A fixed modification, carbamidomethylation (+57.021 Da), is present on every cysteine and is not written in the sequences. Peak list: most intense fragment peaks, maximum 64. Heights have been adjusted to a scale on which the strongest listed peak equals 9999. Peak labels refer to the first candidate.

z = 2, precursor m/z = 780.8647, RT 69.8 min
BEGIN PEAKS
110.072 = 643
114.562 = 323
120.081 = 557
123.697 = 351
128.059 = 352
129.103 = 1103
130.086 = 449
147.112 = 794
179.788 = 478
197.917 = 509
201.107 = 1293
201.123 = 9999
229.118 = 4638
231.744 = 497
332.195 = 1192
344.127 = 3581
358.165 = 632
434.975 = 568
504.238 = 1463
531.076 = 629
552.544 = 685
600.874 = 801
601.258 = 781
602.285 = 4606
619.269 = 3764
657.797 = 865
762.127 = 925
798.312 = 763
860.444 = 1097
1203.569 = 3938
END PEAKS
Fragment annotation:
y1 +K	147.112
y3 +AN	332.195
y5 +GD	504.238
y6 +N(deam)	619.269
y8 +LK	860.444
y11 +PMD	1203.569
y11²⁺	602.285
b2 +DL	229.118
b3 +E	358.165
y1-H2O	129.103
y1-NH3	130.086
y6-H2O	601.258
y12-H2O²⁺	657.797
a2	201.123
int. PMD	344.127
Peptide: DLEPMDLKN(deam)GDANK, probability 0.99
Molecular formula: C64H105N17O26S
Calculated mass: 1559.7137 Da
Mass error: +0.7 ppm
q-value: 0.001
Order not shown by the fragments: D1-L2, P4-D6, L7-K8, G10-D11, A12-N13

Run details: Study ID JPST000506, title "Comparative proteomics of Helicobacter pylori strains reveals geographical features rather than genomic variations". Recorded for this sample: organism: Helicobacter pylori. enzyme=trypsin.